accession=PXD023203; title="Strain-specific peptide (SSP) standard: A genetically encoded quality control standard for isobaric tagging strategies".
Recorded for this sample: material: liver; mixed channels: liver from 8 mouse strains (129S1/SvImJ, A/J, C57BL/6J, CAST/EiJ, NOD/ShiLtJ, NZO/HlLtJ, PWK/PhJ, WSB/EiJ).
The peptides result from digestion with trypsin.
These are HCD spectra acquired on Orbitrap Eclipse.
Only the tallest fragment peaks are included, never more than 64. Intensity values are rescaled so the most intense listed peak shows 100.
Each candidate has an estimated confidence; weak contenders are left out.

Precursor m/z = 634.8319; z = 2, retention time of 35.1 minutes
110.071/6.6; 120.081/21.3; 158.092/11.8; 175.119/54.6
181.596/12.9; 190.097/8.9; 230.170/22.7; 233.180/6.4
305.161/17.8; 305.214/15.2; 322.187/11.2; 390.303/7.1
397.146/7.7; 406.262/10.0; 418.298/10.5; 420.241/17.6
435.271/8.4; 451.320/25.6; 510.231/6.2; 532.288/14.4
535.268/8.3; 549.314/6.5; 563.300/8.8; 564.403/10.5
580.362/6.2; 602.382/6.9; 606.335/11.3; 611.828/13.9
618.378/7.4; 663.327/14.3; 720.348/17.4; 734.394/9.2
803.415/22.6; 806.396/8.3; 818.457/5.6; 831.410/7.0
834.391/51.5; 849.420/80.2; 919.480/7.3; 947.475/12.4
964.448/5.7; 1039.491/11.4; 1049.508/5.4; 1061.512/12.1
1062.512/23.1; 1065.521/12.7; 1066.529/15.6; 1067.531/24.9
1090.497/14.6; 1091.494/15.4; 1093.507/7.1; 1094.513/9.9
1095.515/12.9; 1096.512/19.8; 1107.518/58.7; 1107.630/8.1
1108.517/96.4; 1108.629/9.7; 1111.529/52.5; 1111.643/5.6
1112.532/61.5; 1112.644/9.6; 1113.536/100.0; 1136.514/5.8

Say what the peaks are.
175.119 y1, 322.187 y2, 435.271 y3, 549.314 y4, 606.335 y5, 734.394 y6, 849.420 y7, 420.241 b1, 535.268 b2, 663.327 b3, 720.348 b4, 834.391 b5, 947.475 b6, 158.092 y1-NH3, 305.161 y2-NH3, 532.288 y4-NH3, 831.410 y7-H2O, 806.396 a5, 919.480 a6, 120.081 immonium F, 305.214 whole tag

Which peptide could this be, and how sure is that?
[TMTpro]-DS[Formyl]QGNLFR
Match probability: 0.90

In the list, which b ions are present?
b1, b2, b3, b4, b5 and b6.

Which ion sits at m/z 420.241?
The signal at m/z 420.241 corresponds to b1, namely the first residue (D), charge 1+.

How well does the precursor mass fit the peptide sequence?
+0.9 ppm, based on a calculated m/z of 634.8314.